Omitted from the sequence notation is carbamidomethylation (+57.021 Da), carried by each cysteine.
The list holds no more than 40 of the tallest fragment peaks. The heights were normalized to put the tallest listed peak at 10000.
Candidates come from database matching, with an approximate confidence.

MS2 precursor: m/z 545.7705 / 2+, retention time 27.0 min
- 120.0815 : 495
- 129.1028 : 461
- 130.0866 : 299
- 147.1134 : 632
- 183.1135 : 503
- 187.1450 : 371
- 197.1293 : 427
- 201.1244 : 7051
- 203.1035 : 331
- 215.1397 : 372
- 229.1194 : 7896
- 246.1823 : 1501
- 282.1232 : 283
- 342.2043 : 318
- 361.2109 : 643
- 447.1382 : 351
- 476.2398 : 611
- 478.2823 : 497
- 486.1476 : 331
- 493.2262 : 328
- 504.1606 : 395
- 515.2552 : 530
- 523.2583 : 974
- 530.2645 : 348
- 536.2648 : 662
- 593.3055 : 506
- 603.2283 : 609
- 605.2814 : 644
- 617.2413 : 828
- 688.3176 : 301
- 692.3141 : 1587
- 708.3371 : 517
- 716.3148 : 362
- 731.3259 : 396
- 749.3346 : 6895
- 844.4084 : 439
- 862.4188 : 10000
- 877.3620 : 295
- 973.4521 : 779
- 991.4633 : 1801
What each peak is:
| m/z | ion |
|---|---|
| 147.1134 | y1 |
| 246.1823 | y2 |
| 361.2109 | y3 |
| 476.2398 | y4 |
| 605.2814 | y5 |
| 692.3141 | y6 |
| 749.3346 | y7 |
| 862.4188 | y8 |
| 991.4633 | y9 |
| 229.1194 | b2 |
| 342.2043 | b3 |
| 129.1028 | y1-H2O |
| 130.0866 | y1-NH3 |
| 731.3259 | y7-H2O |
| 844.4084 | y8-H2O |
| 973.4521 | y9-H2O |
| 201.1244 | a2 |
| 447.1382 | int. SEDD |
Proposed peptide: VELGSEDDVK (confident)
PTMs: none
Elemental formula: C45H75N11O20
Explained intensity: 80%
Backbone bonds with an ion: 9 of 9
Protein match: Heterogeneous nuclear ribonucleoprotein F (HNRNPF, P52597)
Protein positions: 59-68
Species: Homo sapiens
Measured neutral mass: 1089.526 Da
Residues the ladder does not order: none

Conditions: The sample was taken from Homo sapiens. The fragments were produced by HCD.